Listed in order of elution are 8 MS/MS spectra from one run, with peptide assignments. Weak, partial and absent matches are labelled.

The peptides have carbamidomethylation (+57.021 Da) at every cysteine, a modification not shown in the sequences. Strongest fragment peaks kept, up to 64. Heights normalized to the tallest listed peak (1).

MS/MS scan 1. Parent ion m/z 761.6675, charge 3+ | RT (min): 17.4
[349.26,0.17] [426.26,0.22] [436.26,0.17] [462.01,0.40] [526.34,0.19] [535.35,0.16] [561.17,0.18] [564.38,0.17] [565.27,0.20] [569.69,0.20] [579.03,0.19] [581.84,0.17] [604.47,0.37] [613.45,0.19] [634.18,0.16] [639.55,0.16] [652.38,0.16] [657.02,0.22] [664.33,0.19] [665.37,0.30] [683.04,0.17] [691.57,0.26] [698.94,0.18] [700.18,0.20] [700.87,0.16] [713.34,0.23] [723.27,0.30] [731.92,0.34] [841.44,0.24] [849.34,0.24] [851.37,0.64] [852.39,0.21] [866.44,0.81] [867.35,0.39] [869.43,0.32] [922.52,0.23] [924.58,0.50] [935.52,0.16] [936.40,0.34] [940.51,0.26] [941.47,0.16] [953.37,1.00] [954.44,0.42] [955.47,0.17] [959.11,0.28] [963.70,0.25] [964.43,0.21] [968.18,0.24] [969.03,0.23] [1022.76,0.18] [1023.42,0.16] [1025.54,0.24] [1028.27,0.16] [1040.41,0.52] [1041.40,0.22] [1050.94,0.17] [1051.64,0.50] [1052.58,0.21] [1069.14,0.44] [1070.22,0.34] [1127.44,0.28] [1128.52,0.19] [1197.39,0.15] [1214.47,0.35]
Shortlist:
* EVKPESAQAESSSSN(+0.98)SNDSNSK [40%]
* EVKPESAQAESSSSNSNDSN(+0.98)SK [35%]
* EVKPESAQAESSSSNSN(+0.98)DSNSK [20%]
The doubt is over which residue is modified.
Assigned peaks, taking the likeliest candidate: [(426.26, "a4 or b8-H2O 2+"), (436.26, "b4-H2O"), (535.35, "b10 2+"), (564.38, "y11 2+"), (565.27, "b5-H2O"), (579.03, "b11 2+"), (613.45, "b12-H2O 2+"), (664.33, "y6"), (841.44, "a8"), (849.34, "y8-NH3"), (866.44, "y8"), (869.43, "b8"), (940.51, "b9"), (941.47, "b9 13C"), (953.37, "y9"), (954.44, "y9 13C"), (1023.42, "y10-NH3"), (1025.54, "b20 2+"), (1028.27, "y20 2+"), (1040.41, "y10"), (1041.40, "y10 13C"), (1069.14, "b21 2+"), (1127.44, "y11"), (1128.52, "y11 13C"), (1214.47, "y12")]

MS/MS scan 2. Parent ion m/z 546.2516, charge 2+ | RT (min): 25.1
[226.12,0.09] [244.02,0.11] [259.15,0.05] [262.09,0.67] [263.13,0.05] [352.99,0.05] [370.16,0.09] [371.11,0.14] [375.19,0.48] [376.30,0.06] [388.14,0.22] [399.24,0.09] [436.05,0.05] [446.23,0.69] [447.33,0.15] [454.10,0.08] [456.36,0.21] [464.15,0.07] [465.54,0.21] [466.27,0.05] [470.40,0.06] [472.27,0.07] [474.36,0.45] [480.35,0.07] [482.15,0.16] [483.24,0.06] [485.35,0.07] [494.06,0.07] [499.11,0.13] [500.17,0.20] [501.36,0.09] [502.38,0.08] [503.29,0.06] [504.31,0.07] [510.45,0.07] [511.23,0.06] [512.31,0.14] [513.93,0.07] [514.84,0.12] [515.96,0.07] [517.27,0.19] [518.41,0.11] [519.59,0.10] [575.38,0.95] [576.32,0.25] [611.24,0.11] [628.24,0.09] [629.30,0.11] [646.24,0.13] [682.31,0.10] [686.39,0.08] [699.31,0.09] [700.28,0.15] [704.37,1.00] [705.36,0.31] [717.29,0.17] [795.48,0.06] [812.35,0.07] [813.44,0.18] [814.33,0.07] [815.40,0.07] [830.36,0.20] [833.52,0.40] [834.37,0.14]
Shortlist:
* SGNQ(+0.98)EEAISR [75%]
* SGN(+0.98)QEEAISR [20%]
The doubt is over which residue is modified.
Assigned peaks, taking the likeliest candidate: [(259.15, "b3"), (262.09, "y2"), (370.16, "b4-H2O"), (371.11, "b4-NH3"), (375.19, "y3"), (376.30, "y3 13C"), (388.14, "b4"), (446.23, "y4"), (447.33, "y4 13C"), (474.36, "y8 2+"), (499.11, "b5-H2O"), (500.17, "b5-NH3"), (501.36, "b5-NH3 13C"), (517.27, "b5"), (575.38, "y5"), (576.32, "y5 13C"), (628.24, "b6-H2O"), (629.30, "b6-NH3"), (646.24, "b6"), (686.39, "y6-H2O"), (699.31, "b7-H2O"), (700.28, "b7-NH3"), (704.37, "y6"), (705.36, "y6 13C"), (717.29, "b7"), (812.35, "b8-H2O"), (815.40, "y7-H2O"), (830.36, "b8"), (833.52, "y7"), (834.37, "y7 13C")]

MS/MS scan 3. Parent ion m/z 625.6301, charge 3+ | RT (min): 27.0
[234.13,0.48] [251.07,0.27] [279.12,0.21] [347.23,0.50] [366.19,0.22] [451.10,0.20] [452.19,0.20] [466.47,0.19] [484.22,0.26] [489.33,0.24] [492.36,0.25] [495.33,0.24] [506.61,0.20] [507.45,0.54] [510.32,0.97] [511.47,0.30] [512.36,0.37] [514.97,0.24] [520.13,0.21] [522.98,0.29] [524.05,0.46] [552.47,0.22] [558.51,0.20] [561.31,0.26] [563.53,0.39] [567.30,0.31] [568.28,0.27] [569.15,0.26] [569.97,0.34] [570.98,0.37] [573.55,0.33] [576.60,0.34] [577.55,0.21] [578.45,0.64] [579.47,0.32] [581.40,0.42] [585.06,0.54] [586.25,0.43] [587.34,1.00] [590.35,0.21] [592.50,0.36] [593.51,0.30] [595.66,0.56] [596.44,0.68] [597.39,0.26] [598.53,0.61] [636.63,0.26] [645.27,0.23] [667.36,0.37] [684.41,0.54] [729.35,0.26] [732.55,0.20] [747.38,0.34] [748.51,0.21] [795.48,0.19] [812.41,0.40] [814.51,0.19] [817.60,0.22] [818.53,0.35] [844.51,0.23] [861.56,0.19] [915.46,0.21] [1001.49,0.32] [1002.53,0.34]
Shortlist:
* VGENGQVQNSNGSNSNLR as its M+1 isotope [90%]
Assigned peaks: [(489.33, "y4"), (507.45, "b10 2+"), (595.66, "y11 2+"), (636.63, "b13 2+ or y12-H2O 2+"), (645.27, "y12 2+"), (684.41, "b7"), (747.38, "y7"), (748.51, "y7 13C"), (812.41, "b8"), (861.56, "y8")]

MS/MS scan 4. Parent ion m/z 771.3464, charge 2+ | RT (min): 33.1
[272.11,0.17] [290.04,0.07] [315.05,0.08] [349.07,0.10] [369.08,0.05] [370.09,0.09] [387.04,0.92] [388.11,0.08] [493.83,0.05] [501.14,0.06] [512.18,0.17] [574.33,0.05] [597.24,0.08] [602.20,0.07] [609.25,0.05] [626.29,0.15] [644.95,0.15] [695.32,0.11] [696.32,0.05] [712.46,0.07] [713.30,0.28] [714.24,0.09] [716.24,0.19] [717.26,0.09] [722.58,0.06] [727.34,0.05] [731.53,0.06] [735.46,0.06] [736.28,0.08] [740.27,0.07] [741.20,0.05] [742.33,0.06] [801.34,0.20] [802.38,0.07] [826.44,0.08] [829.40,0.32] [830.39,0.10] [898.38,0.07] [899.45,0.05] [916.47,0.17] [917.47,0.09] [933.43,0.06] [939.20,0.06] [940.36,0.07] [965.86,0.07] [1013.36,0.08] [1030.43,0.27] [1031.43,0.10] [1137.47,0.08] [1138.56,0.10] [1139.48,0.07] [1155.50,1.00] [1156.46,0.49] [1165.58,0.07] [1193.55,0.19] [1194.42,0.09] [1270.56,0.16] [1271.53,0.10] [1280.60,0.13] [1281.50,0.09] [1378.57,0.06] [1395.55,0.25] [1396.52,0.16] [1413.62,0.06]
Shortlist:
* RDN(+0.98)NTNLSNYSDK [95%]
* RDNN(+0.98)TNLSNYSDK [5%]
The doubt is over which residue is modified.
Assigned peaks, taking the likeliest candidate: [(272.11, "b2"), (349.07, "y3"), (369.08, "b3-H2O"), (370.09, "b3-NH3"), (387.04, "b3"), (388.11, "b3 13C"), (501.14, "b4"), (512.18, "y4"), (574.33, "a5"), (597.24, "b10 2+"), (602.20, "b5"), (609.25, "y5-NH3"), (626.29, "y5"), (695.32, "y6-H2O"), (713.30, "y6"), (714.24, "y6 13C"), (716.24, "b6"), (717.26, "b6 13C"), (801.34, "a7"), (826.44, "y7"), (829.40, "b7"), (830.39, "b7 13C"), (898.38, "b8-H2O"), (916.47, "b8"), (917.47, "b8 13C"), (940.36, "y8"), (1013.36, "b9-NH3"), (1030.43, "b9"), (1031.43, "b9 13C"), (1137.47, "y10-H2O"), (1138.56, "y10-NH3"), (1139.48, "y10-NH3 13C"), (1155.50, "y10"), (1156.46, "y10 13C"), (1165.58, "a10"), (1193.55, "b10"), (1194.42, "b10 13C"), (1270.56, "y11"), (1271.53, "y11 13C"), (1280.60, "b11"), (1281.50, "b11 13C"), (1378.57, "b12-NH3"), (1395.55, "b12"), (1396.52, "b12 13C")]

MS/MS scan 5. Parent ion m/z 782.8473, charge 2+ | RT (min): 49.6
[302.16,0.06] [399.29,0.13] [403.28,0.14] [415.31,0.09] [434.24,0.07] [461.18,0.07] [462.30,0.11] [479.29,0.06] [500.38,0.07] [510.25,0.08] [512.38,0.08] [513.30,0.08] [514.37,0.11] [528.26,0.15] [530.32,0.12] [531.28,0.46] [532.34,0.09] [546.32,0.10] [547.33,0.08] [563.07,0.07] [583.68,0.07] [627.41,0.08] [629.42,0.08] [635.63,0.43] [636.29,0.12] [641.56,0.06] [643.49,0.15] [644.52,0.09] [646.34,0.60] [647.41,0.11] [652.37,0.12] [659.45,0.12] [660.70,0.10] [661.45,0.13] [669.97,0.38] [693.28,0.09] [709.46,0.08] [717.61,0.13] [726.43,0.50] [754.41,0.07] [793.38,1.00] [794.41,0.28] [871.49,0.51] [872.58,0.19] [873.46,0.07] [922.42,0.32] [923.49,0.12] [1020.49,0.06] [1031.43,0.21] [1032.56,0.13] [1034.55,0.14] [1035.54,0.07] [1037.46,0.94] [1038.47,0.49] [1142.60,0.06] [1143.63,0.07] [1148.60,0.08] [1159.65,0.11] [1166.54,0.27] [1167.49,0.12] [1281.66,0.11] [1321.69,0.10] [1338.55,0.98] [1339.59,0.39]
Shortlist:
* IIGDEN(+0.98)EFDQNNR [99%]
Assigned peaks: [(399.29, "b4"), (403.28, "y3"), (500.38, "a5"), (510.25, "b5-H2O"), (514.37, "y4-NH3"), (528.26, "b5"), (531.28, "y4"), (532.34, "y4 13C"), (583.68, "y9 2+"), (641.56, "y10 2+"), (646.34, "y5"), (647.41, "y5 13C"), (669.97, "y11 2+"), (726.43, "y12 2+"), (754.41, "b7-H2O"), (793.38, "y6"), (794.41, "y6 13C"), (922.42, "y7"), (923.49, "y7 13C"), (1020.49, "y8-NH3"), (1034.55, "b9"), (1035.54, "b9 13C"), (1037.46, "y8"), (1038.47, "y8 13C"), (1148.60, "y9-H2O"), (1166.54, "y9"), (1167.49, "y9 13C"), (1281.66, "y10"), (1338.55, "y11"), (1339.59, "y11 13C")]

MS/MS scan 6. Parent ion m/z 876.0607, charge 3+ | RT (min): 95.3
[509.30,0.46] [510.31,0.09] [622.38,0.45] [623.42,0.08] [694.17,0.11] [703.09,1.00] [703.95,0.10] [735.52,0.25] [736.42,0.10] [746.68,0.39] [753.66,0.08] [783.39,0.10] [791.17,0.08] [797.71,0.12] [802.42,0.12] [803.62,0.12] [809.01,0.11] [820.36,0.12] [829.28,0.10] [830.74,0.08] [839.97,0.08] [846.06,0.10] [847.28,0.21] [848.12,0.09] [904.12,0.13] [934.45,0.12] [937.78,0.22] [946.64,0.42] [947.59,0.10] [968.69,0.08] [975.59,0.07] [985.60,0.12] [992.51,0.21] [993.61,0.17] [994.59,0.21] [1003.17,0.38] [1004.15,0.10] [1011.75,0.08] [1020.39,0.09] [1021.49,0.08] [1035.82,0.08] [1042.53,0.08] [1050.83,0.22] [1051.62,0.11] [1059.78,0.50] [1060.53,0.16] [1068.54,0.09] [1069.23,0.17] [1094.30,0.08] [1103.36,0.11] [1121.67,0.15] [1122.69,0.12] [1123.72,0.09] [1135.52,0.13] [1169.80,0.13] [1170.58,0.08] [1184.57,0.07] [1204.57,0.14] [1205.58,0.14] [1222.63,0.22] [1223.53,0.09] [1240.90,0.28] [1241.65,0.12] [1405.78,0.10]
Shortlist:
* N(+0.98)SSNSGGSQNSNSPWEQEIISQFK [60%]
* NSSN(+0.98)SGGSQNSNSPWEQEIISQFK [20%]
* NSSNSGGSQ(+0.98)NSNSPWEQEIISQFK [10%]
* NSSNSGGSQNSN(+0.98)SPWEQEIISQFK [5%]
The doubt is over which residue is modified.
Assigned peaks, taking the likeliest candidate: [(509.30, "y4"), (510.31, "y4 13C"), (622.38, "y5"), (623.42, "y5 13C"), (703.09, "y11 2+"), (735.52, "y6"), (736.42, "y6 13C"), (746.68, "y12 2+"), (753.66, "b15 2+"), (802.42, "b9-H2O"), (809.01, "b16-H2O 2+"), (820.36, "b9"), (847.28, "y14 2+"), (904.12, "y15 2+"), (934.45, "b10"), (946.64, "b18 2+"), (975.59, "y8-NH3"), (992.51, "y8"), (993.61, "y8 13C"), (1003.17, "b19 2+"), (1011.75, "y17 2+"), (1021.49, "b11"), (1059.78, "b20 2+"), (1068.54, "y19 2+"), (1094.30, "b21-H2O 2+"), (1121.67, "y9"), (1122.69, "y9 13C"), (1135.52, "b12"), (1222.63, "b13"), (1223.53, "b13 13C"), (1240.90, "b23 2+")]

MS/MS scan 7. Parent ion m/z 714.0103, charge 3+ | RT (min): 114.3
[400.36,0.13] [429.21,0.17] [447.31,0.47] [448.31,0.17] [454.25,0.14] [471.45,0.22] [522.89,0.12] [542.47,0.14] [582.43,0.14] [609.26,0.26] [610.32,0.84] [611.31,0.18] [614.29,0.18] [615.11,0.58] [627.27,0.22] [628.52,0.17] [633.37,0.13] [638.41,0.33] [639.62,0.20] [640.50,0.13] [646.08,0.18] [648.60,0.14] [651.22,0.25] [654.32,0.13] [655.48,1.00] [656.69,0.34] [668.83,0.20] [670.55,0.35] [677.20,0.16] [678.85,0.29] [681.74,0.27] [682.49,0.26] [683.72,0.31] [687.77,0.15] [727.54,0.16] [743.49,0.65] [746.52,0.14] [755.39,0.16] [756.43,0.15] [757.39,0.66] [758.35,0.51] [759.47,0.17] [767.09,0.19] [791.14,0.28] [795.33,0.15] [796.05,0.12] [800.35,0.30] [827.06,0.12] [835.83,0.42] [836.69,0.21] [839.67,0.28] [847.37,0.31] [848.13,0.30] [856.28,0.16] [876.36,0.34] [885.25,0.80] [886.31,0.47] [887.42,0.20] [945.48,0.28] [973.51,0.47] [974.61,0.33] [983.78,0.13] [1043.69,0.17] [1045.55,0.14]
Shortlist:
* GENAVAIAIDAAASEFYN(+0.98)GQK [90%]
* GENAVAIAIDAAASEFYNGQ(+0.98)K [5%]
The doubt is over which residue is modified.
Assigned peaks, taking the likeliest candidate: [(447.31, "y4"), (448.31, "y4 13C"), (454.25, "b5-NH3"), (610.32, "y5"), (611.31, "y5 13C"), (638.41, "b7-NH3"), (655.48, "b7"), (743.49, "y14 2+"), (757.39, "y6"), (835.83, "y16 2+"), (847.37, "b17 2+"), (885.25, "y17 2+"), (973.51, "y8"), (974.61, "y8 13C")]

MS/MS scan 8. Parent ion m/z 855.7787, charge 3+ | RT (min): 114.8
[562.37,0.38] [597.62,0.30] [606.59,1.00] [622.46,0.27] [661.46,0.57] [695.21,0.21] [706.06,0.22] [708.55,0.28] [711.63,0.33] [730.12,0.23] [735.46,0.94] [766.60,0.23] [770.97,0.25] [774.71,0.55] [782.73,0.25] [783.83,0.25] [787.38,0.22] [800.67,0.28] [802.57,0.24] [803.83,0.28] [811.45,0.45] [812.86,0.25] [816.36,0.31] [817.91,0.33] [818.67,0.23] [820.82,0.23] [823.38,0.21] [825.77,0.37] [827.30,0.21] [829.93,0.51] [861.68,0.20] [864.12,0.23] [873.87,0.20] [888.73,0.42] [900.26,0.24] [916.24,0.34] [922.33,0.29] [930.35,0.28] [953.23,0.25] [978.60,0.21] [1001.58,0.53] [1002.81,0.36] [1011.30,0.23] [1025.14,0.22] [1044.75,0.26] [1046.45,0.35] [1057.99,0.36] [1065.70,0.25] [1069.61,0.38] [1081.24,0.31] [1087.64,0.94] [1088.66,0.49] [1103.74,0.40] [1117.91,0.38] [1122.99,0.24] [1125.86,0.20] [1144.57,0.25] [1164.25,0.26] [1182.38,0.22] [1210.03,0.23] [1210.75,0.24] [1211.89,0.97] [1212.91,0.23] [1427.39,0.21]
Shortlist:
* FYQN(+0.98)GAYELGPIPIINIVSEAQK [60%]
Assigned peaks: [(562.37, "y5"), (606.59, "y11 2+"), (661.46, "y6"), (711.63, "y13 2+"), (774.71, "y7"), (888.73, "y8"), (953.23, "b17 2+"), (1001.58, "y9"), (1046.45, "b19 2+"), (1069.61, "b9-H2O"), (1087.64, "b9"), (1088.66, "b9 13C"), (1144.57, "b10"), (1210.03, "y22 2+"), (1211.89, "y11"), (1212.91, "y11 13C")]

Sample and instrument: Organisms in this study: Mesomycoplasma hyopneumoniae 232 and Mycoplasma feriruminatoris. Recorded for this sample: strain: 232; material: cells; medium: Hayflick medium without glucose with 0.5% sodium pyruvate; time: 48 h growth. The sample was digested using trypsin. The instrument in this experiment was LTQ Orbitrap Velos; ions were fragmented by CID. Fragment masses are of low resolution, good to about 0.5 m/z.